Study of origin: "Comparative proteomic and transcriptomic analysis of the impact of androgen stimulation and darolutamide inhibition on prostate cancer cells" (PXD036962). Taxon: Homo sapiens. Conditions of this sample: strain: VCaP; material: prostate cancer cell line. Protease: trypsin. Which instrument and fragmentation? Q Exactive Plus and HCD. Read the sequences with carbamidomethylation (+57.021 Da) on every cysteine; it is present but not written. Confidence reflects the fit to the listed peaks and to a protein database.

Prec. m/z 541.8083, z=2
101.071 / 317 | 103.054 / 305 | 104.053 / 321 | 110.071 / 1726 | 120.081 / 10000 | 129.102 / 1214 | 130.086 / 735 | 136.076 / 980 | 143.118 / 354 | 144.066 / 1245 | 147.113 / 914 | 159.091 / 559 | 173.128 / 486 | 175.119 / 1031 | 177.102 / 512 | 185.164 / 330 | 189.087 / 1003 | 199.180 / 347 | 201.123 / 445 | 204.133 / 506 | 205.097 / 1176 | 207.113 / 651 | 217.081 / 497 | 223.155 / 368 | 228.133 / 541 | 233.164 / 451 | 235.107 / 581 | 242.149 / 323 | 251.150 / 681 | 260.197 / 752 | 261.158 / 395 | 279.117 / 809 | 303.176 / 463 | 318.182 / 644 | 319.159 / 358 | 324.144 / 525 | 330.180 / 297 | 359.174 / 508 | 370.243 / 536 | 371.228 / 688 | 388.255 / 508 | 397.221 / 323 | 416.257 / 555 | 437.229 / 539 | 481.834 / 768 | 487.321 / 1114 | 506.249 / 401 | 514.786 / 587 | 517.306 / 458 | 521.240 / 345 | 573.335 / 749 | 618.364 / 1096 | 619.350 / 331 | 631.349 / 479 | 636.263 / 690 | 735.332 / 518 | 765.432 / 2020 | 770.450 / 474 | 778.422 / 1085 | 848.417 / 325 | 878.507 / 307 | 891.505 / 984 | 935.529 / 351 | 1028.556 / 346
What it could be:
1. FGIFMVQLK - near certain, 99%
Formula: C53H83N11O11S
Theoretical neutral mass: 1081.5994 Da
Precursor mass error: +2.4 ppm
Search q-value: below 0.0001
Fragment ions:
| m/z | ion |
|---|---|
| 101.071 | immonium Q |
| 104.053 | immonium M |
| 120.081 | immonium F |
| 129.102 | y1-H2O |
| 130.086 | y1-NH3 |
| 147.113 | y1 |
| 177.102 | a2 |
| 205.097 | b2 |
| 228.133 | VQ internal |
| 233.164 | IF-CO internal |
| 242.149 | QL internal |
| 260.197 | y2 |
| 261.158 | IF internal |
| 279.117 | FM internal |
| 318.182 | b3 |
| 359.174 | MVQ internal |
| 370.243 | y3-H2O |
| 371.228 | y3-NH3 |
| 388.255 | y3 |
| 487.321 | y4 |
| 618.364 | y5 |
| 765.432 | y6 |
| 935.529 | y8 |